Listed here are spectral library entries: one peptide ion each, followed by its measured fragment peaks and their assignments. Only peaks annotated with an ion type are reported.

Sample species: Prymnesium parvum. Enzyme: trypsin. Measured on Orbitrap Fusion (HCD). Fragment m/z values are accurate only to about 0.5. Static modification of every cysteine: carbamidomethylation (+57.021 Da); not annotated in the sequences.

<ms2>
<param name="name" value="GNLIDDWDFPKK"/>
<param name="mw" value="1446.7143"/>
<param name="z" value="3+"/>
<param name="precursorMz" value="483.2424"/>
<productMz>129.15 138.12 144.05 147.13 155.04 159.15 172.08 187.10 260.15 268.16 274.18 275.17 285.14 372.31 501.28 519.37 520.32 634.38 635.32 820.49 821.48 935.41 1050.53 1051.51</productMz>
<rel>0.442 0.073 0.087 0.312 0.335 0.720 1.000 0.161 0.065 0.076 0.087 0.188 0.246 0.737 0.060 0.461 0.082 0.267 0.077 0.226 0.099 0.169 0.384 0.174</rel>
<assignment>"y1-H2O" "y2(2+)" "a2" "y1" "b2-NH3" "immonium W" "b2" "y3(2+)" "y4(2+)" "b3-NH3" "y6(3+)" "y2" "b3" "y3" "y4-H2O" "y4" "y4 M+1" "y5" "y5 M+1" "y6" "y6 M+1" "y7" "y8" "y8 M+1"</assignment>
</ms2>
P(correct): 0.99

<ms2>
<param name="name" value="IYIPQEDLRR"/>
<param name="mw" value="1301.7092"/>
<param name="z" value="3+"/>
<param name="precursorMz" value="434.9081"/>
<productMz>136.08 157.10 175.17 222.62 249.17 277.15 280.17 408.67 427.27 444.30 457.29 513.76 559.25 595.34 688.44 799.41 913.51</productMz>
<rel>0.896 0.084 0.749 0.082 1.000 0.258 0.082 0.067 0.091 0.087 0.891 0.165 0.058 0.094 0.067 0.099 0.055</rel>
<assignment>"immonium Y" "y1-H2O" "y1" "y3(2+)" "a2" "b2" "y4(2+)" "y6(2+)" "y3-NH3" "y3" "y7(2+)" "y8(2+)" "y4" "y9(2+)" "y5" "y6-NH3" "y7"</assignment>
</ms2>
P(correct): 0.99

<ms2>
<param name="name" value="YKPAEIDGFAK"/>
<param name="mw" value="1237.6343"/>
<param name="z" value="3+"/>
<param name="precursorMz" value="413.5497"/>
<productMz>120.17 129.16 136.15 147.12 195.17 200.18 218.22 269.16 275.16 292.26 365.23 422.23 519.28 537.28 589.28 650.39</productMz>
<rel>0.731 1.000 0.895 0.497 0.069 0.119 0.514 0.058 0.106 0.134 0.176 0.443 0.060 0.572 0.083 0.123</rel>
<assignment>"immonium F" "y1-H2O" "immonium Y" "y1" "b3(2+)" "y2-H2O" "y2" "y5(2+)" "b2-NH3" "b2" "y3" "y4" "y5-H2O" "y5" "b5" "y6"</assignment>
</ms2>
P(correct): 0.99

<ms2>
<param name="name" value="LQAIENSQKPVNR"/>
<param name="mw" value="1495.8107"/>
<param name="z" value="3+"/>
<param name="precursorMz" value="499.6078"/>
<productMz>157.18 175.15 225.16 242.18 289.14 296.16 313.19 371.15 414.78 468.29 471.75 485.28 527.29 536.28 592.84 613.41 628.41 683.40 692.26 741.46 756.36 828.49 925.49 942.56 1054.52 1071.60</productMz>
<rel>0.643 0.508 0.250 0.413 0.089 0.070 0.175 0.101 0.059 0.074 0.176 1.000 0.094 0.235 0.170 0.243 0.379 0.081 0.063 0.179 0.123 0.203 0.065 0.225 0.105 0.230</rel>
<assignment>"y1-H2O" "y1" "b2-NH3" "b2" "y2" "b3-NH3" "b3" "y6(2+) or y3-NH3" "y7(2+)" "y4-NH3" "y8(2+)" "y4" "y9-H2O(2+) or a5" "y9(2+)" "y10(2+)" "y5" "y11(2+)" "y12-H2O(2+)" "y12(2+)" "y6" "b7" "y7" "y8-NH3" "y8" "y9-NH3" "y9"</assignment>
</ms2>
P(correct): 0.99